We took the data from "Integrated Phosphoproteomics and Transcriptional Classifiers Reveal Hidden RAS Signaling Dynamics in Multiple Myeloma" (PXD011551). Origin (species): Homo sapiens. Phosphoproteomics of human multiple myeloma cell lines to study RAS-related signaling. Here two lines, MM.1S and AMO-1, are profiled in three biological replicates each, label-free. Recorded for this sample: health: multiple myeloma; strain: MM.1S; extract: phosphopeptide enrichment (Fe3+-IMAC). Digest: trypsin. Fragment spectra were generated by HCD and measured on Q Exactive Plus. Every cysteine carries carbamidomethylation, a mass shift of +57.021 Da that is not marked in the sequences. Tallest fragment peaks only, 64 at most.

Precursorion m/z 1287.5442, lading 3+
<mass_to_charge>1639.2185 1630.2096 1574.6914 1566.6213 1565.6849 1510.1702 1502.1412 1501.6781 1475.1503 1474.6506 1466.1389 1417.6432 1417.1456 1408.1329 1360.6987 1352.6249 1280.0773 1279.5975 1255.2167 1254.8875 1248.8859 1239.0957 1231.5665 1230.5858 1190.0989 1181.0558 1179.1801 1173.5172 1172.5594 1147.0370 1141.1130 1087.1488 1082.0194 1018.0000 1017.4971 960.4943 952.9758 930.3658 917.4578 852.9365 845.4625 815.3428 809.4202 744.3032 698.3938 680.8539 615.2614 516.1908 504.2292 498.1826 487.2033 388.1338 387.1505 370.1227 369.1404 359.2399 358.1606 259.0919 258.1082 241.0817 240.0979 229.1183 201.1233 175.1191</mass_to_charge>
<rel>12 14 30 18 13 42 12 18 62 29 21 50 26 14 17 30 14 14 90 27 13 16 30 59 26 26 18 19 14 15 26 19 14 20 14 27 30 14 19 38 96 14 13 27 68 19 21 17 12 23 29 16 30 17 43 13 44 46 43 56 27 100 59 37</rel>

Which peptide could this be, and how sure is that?
VEEEQEADEEDVS[+79.9663]EEEAESKEGTNKDFPQNAIR (99%)

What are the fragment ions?
b2 at 229.12, y7 at 845.46, prec-H3PO4+++ iso1 at 1255.22, y6 at 698.39, y26-H3PO4++ iso1 at 1475.15, y22-H3PO4++ at 1230.59, a2 at 201.12, internal-EE-H2O at 241.08, y25-H3PO4++ iso1 at 1417.64, internal-EE at 259.09, b3 at 358.16, internal-EEQ-H2O at 369.14, internal-EQ at 258.11, y27-H3PO4++ at 1510.17, y15++ at 852.94, y1 at 175.12, y17++ at 952.98, y24-H3PO4++ at 1352.62, y28-H3PO4++ at 1574.69, internal-EEQ at 387.15, b4 at 487.20, y26-H3PO4++ at 1474.65, prec-H3PO4+++ at 1254.89, b6 at 744.30, y8 at 960.49, internal-EQ-H2O at 240.10, y21-H3PO4++ at 1181.06, y25-H3PO4++ at 1417.15, y25++ at 1466.14, b5 at 615.26, y18++ iso1 at 1018.00, y12++ at 680.85, y16++ at 917.46, y12 at 1360.70, internal-EEE-H2O at 370.12, internal-EEEQ at 516.19, internal-EEE at 388.13, y19++ at 1082.02, b8 at 930.37, y18++ at 1017.50, b7 at 815.34, y14++ at 809.42, y3 at 359.24

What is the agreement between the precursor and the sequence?
By calculation the m/z is 1287.5429, which means an error of +1.0 ppm.

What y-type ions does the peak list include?
y1, y3, y6, y7, y8, y12, y14, y15, y16, y17, y18, y19 and y25.

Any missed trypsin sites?
Number missed: 2, directly after K20 and K25.

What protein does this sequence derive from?
Thioredoxin-related transmembrane protein 1 (TMX1, Q9H3N1), residues 235 to 267.